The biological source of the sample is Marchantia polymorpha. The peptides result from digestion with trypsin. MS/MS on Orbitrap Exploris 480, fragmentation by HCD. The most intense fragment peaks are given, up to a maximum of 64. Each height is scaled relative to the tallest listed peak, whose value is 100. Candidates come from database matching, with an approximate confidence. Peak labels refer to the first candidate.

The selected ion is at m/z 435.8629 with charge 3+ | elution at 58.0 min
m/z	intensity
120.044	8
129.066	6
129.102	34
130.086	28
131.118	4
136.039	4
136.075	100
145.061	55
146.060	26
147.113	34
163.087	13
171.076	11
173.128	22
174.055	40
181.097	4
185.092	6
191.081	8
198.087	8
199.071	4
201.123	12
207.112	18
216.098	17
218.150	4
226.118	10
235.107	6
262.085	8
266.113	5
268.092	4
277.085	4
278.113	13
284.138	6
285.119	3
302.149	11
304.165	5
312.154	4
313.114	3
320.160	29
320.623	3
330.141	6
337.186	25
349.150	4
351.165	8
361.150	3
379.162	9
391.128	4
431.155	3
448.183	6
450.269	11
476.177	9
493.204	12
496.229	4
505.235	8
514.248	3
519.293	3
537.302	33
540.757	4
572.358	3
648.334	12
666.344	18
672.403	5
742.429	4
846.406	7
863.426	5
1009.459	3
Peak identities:
147.11	y1
337.19	y2
450.27	y3
537.30	y4
666.34	y5
145.06	b2
216.10	b3
379.16	b4
493.20	b5
129.10	y1-H2O
130.09	y1-NH3
320.16	y2-NH3
519.29	y4-H2O
648.33	y5-H2O
863.43	y7-CH4SO
198.09	b3-H2O
361.15	b4-H2O
476.18	b5-NH3
351.17	a4
129.07	internal GA
173.13	internal SL-CO
201.12	internal SL
207.11	internal AY-CO
235.11	internal AY
262.09	internal NM(+15.99)
277.09	internal M(+15.99)E
278.11	internal YN
304.17	internal LW(+3.99)
349.15	internal AYN
391.13	internal NM(+15.99)E
136.08	Y immonium
Sequence: SGAYNM(+15.99)ESLW(+3.99)K 90%
Elemental formula: C56H84N14O20S | Monoisotopic mass: 1304.5707 Da | Error: -2.9 ppm | Matched intensity: 70% | Bond coverage: 9 of 10 | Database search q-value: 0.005 | Stretches of unproven order: S1-G2